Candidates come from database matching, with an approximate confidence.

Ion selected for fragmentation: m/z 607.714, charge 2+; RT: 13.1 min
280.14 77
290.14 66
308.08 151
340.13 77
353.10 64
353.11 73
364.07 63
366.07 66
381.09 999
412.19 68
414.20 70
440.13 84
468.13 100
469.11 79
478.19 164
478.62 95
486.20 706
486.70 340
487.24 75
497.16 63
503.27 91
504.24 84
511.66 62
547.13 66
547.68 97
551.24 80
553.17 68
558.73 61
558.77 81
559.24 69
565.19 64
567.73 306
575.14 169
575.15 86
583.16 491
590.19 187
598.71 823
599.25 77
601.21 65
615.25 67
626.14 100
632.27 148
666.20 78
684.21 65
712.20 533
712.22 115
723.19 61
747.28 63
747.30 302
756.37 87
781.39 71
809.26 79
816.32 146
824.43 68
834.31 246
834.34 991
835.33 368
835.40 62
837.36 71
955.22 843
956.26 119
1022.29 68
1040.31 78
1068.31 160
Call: Y(ph)HSDEY(ph)IK
Confidence: 0.99
Mods: phosphorylation on Y1 and phosphorylation on Y6; Chemical formula: C48H69N11O22P2; Matched intensity: 59%; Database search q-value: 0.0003; From protein: Histone deacetylase 2 (HDAC2, Q92769); Residues whose order the peaks leave open: none
Fragment matches: b2 at 381.09 | y6 at 834.34 | b6 at 955.22 | p-H2O++ at 598.71 | y7++ at 486.20 | b5 at 712.20 | b4 at 583.16 | y5 at 747.30 | int SDEY(ph) at 575.14 | b7 at 1068.31 | y4 at 632.27 | y6-H2O at 816.32 | b3 at 468.13 | a3 at 440.13 | b6-H2O++ at 469.11 | y4-NH3 at 615.25 | a5 at 684.21 | a2 at 353.10 | p-H3PO4++ at 558.73

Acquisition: Origin (species): Homo sapiens. The sample: strain: HEK293T; material: cell lysate; extract: TiO2 phosphopeptide enrichment. Peptides were produced with trypsin as the protease.